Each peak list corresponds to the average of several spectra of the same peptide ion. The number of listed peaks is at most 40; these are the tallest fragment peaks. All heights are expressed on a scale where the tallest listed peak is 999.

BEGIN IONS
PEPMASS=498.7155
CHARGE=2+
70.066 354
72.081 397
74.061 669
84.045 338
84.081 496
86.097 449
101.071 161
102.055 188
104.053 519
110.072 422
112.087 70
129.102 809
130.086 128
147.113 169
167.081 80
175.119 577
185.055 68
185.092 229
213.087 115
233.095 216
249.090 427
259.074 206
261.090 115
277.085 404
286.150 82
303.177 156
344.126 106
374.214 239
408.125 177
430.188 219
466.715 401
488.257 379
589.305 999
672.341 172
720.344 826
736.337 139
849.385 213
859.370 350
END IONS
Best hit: M[Oxidation]EMTNAQR, probability 99%
Intensity explained: 63%
Cleavages seen: 7 of 7
Protein's organism: Escherichia coli
Order taken from the database: none
Assignments:
74.061,T immonium
84.045,E-H2O immonium
101.071,Q immonium
102.055,E immonium
104.053,M immonium
112.087,R-NH3 immonium
175.119,y1
213.087,b2-CH4SO
233.095,internal MT
249.090,a2
259.074,b2-H2O
261.090,internal EM
277.085,b2
286.150,y2-NH3
303.177,y2
344.126,b3-CH4SO
374.214,y3
408.125,b3
466.715,parent-CH4SO^2
488.257,y4
589.305,y5
720.344,y6
849.385,y7

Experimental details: The sample was obtained from Escherichia coli. Ions fragmented via HCD.